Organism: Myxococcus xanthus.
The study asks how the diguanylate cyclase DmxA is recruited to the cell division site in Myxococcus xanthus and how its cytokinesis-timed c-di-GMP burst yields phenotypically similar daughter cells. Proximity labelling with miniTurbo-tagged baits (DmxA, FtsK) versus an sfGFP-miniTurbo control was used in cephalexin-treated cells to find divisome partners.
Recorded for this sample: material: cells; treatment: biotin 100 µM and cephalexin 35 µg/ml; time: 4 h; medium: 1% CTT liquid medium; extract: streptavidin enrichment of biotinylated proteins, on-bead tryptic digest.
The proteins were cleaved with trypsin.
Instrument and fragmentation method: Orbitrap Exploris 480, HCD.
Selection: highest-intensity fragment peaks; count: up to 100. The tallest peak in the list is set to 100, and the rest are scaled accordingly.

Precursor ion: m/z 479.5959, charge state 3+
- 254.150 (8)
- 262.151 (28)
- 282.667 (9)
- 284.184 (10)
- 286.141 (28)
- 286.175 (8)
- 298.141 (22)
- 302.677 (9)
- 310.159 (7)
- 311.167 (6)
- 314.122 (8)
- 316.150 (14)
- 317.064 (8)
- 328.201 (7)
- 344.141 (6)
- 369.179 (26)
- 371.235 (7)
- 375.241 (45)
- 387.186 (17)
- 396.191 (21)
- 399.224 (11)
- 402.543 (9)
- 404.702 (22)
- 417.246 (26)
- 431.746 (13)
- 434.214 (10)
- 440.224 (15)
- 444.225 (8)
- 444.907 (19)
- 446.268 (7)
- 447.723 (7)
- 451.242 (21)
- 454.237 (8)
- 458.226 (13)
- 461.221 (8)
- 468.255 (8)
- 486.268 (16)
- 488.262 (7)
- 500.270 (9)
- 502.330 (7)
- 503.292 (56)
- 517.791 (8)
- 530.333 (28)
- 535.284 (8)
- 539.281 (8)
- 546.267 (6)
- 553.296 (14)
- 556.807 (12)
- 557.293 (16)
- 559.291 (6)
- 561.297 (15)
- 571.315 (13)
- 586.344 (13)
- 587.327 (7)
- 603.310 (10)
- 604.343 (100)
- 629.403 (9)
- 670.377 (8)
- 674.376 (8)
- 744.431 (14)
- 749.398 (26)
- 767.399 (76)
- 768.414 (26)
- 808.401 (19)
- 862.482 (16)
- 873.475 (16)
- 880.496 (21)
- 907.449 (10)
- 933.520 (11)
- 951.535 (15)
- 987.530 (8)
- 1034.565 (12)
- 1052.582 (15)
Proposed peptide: AVDVTALYTQISR
Conf.: 80%
Other contenders: AVDVTALYTQLSR, probability 20%
These differ only by I and L, which have the same mass.
Fragment matches for the first candidate: 262.151: y2+; 375.241: y3+; 503.292: y4+; 604.343: y5+; 302.677: y5++; 767.399: y6+; 880.496: y7+; 951.535: y8+; 1052.582: y9+; 286.141: b3+; 557.293: b6+; 670.377: b7+; 486.268: y4-NH3+; 749.398: y6-H2O+; 862.482: y7-H2O+; 431.746: y7-H2O++; 933.520: y8-H2O+; 1034.565: y9-H2O+; 517.791: y9-H2O++; 674.376: y12-H2O++; 539.281: b6-H2O+; 286.175: TAL internal; 298.141: DVT-H2O internal; 316.150: DVT internal; 387.186: DVTA internal